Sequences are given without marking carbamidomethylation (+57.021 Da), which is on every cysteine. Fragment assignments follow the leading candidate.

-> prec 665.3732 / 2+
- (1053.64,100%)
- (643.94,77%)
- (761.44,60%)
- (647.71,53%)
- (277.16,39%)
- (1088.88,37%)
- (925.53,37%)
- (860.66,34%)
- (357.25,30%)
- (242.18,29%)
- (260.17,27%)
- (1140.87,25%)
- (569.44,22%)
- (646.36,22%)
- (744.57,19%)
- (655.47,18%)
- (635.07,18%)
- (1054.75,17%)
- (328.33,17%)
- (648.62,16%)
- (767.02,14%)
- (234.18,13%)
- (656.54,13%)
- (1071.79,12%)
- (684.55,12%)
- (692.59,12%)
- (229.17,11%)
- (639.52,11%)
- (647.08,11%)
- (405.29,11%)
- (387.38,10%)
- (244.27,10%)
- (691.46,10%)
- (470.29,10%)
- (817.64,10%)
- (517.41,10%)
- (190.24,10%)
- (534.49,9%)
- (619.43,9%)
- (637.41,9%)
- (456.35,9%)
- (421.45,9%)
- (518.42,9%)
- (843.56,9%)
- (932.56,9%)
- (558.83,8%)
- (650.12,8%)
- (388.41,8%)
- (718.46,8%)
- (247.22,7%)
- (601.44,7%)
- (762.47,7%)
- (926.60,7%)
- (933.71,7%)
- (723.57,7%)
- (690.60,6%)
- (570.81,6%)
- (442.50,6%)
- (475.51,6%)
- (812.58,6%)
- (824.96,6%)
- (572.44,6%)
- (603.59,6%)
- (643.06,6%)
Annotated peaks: no assignments
ID: unidentified
Observed mass: 1328.732 Da

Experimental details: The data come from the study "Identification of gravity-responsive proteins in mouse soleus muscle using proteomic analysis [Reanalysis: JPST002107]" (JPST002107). Source organism: Mus musculus. The digestion used trypsin. Peptides were fragmented with CID and the spectra were recorded on LTQ Orbitrap Elite. Low-resolution MS/MS; allow 0.5 m/z on fragment masses.